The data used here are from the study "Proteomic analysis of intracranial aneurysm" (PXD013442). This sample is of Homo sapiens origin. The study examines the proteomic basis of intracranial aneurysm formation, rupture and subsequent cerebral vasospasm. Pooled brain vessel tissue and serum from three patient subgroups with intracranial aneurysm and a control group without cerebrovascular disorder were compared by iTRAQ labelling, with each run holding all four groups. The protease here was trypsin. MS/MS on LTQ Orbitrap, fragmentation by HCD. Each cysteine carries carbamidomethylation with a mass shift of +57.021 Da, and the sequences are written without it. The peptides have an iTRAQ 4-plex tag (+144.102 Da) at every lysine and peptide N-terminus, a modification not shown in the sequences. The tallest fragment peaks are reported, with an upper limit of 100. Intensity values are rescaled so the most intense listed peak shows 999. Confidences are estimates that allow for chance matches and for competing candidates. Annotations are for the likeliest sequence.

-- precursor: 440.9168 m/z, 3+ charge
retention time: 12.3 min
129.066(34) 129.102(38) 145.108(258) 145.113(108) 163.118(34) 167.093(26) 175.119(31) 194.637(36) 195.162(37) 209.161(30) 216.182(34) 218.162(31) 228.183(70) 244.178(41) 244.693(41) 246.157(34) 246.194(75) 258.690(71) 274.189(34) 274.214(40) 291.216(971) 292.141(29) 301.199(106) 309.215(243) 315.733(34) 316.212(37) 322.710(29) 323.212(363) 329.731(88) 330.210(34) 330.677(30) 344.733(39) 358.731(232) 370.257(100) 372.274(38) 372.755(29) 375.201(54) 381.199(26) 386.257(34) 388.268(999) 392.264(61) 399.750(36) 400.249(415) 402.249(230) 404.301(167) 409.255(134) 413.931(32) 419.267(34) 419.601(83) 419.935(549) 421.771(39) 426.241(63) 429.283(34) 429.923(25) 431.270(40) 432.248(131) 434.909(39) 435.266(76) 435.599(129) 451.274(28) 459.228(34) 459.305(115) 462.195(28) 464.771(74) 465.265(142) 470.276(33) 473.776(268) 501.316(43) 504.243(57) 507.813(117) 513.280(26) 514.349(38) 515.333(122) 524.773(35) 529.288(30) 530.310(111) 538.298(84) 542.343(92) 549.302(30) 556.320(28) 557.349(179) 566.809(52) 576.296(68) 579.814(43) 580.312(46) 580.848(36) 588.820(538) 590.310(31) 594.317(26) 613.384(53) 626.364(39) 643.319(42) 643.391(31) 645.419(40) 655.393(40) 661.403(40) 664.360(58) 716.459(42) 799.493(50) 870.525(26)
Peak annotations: [(291.216, "y1+"), (404.301, "y2+"), (661.403, "y4+"), (409.255, "y5++"), (473.776, "y6++"), (538.298, "y7++"), (246.157, "b1+"), (375.201, "b2+"), (504.243, "b3+"), (330.677, "b4++"), (459.228, "b6++"), (274.189, "y1-NH3+"), (514.349, "y3-H2O+"), (515.333, "y3-NH3+"), (643.391, "y4-H2O+"), (799.493, "y5-H2O+"), (400.249, "y5-H2O++"), (464.771, "y6-H2O++"), (465.265, "y6-NH3++"), (529.288, "y7-H2O++"), (643.319, "b4-NH3+"), (218.162, "a1+"), (145.108, "intact tag")]
Matches: {"TEEREQIK": "99%"}
Modified residues: only the fixed ones
Chemical formula: C50[13C]6H97N15[15N]2O19
Cleavages seen: 6 of 7
Measured neutral mass: 1319.729 Da
Order taken from the database: E5-Q6